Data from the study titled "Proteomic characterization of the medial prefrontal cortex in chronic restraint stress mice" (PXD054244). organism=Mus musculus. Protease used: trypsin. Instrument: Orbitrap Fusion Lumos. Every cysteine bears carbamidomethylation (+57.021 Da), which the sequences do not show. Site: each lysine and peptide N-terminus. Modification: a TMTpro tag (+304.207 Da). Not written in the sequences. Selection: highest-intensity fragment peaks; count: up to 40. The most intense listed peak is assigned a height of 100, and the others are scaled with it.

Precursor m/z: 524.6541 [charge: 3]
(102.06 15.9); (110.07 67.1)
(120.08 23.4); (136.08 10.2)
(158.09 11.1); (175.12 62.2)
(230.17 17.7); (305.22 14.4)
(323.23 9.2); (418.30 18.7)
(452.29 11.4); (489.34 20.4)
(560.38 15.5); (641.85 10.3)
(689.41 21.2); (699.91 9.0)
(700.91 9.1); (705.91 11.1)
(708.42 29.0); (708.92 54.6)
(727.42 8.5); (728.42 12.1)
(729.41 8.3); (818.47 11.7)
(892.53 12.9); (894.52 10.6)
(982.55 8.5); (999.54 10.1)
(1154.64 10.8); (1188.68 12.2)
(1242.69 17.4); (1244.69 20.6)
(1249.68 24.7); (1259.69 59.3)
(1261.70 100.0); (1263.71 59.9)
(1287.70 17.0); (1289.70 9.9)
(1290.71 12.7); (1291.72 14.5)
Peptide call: LAAEEFKR [very strong]
Modified residues: only the fixed ones
Precursor mass error: +4.9 ppm
Matched intensity: 26%
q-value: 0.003
Protein: Citron Rho-interacting kinase (Cit, P49025)
Organism: Mus musculus
Residues the ladder does not order: F6-K7
Annotated peaks:
(102.06 15.9) = imm E; (110.07 67.1) = ?
(120.08 23.4) = imm F; (136.08 10.2) = ?
(158.09 11.1) = y1-NH3; (175.12 62.2) = y1
(230.17 17.7) = ?; (305.22 14.4) = intact tag
(323.23 9.2) = ?; (418.30 18.7) = b1
(452.29 11.4) = ?; (489.34 20.4) = b2
(560.38 15.5) = b3; (641.85 10.3) = ?
(689.41 21.2) = b4; (699.91 9.0) = ?
(700.91 9.1) = ?; (705.91 11.1) = ?
(708.42 29.0) = ?; (708.92 54.6) = ?
(727.42 8.5) = ?; (728.42 12.1) = ?
(729.41 8.3) = ?; (818.47 11.7) = b5
(892.53 12.9) = ?; (894.52 10.6) = ?
(982.55 8.5) = ?; (999.54 10.1) = ?
(1154.64 10.8) = y7; (1188.68 12.2) = ?
(1242.69 17.4) = ?; (1244.69 20.6) = ?
(1249.68 24.7) = ?; (1259.69 59.3) = ?
(1261.70 100.0) = ?; (1263.71 59.9) = ?
(1287.70 17.0) = ?; (1289.70 9.9) = ?
(1290.71 12.7) = ?; (1291.72 14.5) = ?